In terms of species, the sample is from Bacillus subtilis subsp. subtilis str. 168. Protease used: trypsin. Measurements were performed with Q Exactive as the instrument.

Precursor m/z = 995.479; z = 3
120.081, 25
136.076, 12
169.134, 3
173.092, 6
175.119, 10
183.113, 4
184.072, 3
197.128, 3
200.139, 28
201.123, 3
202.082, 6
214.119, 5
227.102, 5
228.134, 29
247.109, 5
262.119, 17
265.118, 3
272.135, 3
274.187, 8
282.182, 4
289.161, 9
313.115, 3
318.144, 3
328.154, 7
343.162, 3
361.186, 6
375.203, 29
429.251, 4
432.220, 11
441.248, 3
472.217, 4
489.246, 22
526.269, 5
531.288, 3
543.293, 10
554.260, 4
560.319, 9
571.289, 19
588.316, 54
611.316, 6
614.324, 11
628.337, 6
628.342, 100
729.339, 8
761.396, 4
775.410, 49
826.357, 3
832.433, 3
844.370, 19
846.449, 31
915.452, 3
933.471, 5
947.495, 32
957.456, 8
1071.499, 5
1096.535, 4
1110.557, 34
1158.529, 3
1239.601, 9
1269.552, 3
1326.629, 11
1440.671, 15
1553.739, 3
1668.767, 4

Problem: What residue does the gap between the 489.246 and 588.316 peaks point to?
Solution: Taking the difference yields 99.070, in agreement with valine (V), residue mass 99.068.

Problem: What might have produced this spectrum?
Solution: NLFNVPETSSNLDINSEYTAFPVE(+14.02)NR
Reliability: 0.90
Other candidates: n/a

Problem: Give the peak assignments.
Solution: imm F = 120.081, imm Y = 136.076, internal-VP-CO = 169.134, internal-TA = 173.092, y1 = 175.119, internal-SN-H2O = 184.072, internal-VP = 197.128, a2 = 200.139, internal-SN = 202.082, internal-NV = 214.119, internal-PE = 227.102, b2 = 228.134, internal-YT-H2O = 247.109, internal-FN = 262.119, internal-YT = 265.118, y2-NH3 = 272.135, y2 = 289.161, internal-NLD = 343.162, internal-FNV = 361.186, b3 = 375.203, y3 = 432.220, b4-NH3 = 472.217, b4 = 489.246, y4 = 531.288, a5 = 560.319, b5-NH3 = 571.289, b5 = 588.316, y5-NH3 = 611.316, y5 = 628.342, y6 = 775.410, y7 = 846.449, b8 = 915.452, y8 = 947.495, b10-H2O = 1071.499, y9 = 1110.557, y10 = 1239.601, y11 = 1326.629, y12 = 1440.671

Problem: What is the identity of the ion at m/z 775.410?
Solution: At m/z 775.410 the ion is y6, which denotes the last 6 residues (FPVENR), charge 1+.